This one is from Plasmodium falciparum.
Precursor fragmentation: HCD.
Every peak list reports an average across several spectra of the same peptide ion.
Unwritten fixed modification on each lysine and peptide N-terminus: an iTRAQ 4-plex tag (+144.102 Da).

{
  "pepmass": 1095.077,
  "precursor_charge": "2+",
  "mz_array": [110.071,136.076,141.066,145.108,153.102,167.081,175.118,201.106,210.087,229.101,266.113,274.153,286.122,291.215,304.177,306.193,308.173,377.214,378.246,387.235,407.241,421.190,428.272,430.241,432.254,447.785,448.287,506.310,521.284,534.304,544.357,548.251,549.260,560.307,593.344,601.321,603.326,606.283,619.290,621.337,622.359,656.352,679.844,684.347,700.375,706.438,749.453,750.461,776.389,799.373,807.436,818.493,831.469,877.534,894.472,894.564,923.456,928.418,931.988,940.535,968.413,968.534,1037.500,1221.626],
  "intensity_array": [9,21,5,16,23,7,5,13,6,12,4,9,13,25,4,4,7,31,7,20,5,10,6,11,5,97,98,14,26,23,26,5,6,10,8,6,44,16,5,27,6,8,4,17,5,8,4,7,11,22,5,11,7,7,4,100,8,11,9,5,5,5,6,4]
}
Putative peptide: ELFSPLHALNFGIGGDTTR, near certain, 99%
Modified residues: only the fixed ones; Formula: C96[13C]3H153N26[15N]O29; Calculated monoisotopic mass: 2188.1399 Da; Explained intensity: 29%; Backbone bonds with an ion: 13 of 18; Order not fixed by the main ion series: P5-L6, A8-L9, G12-I13, G15-D16
What each peak is: b4-H2O 603.326; y3 377.214; b4 621.337; b3 534.304; b2 387.235; intact tag 145.108; y6 606.283; a3 506.310; y8 776.389; b1 274.153; immonium H 110.071; a4 593.344; y9 923.456; b6 831.469; y10 1037.500; y5 549.260; a7 940.535; b7 968.534; y1 175.118; b5-H2O 700.375; y13^2+ 679.844; y12 1221.626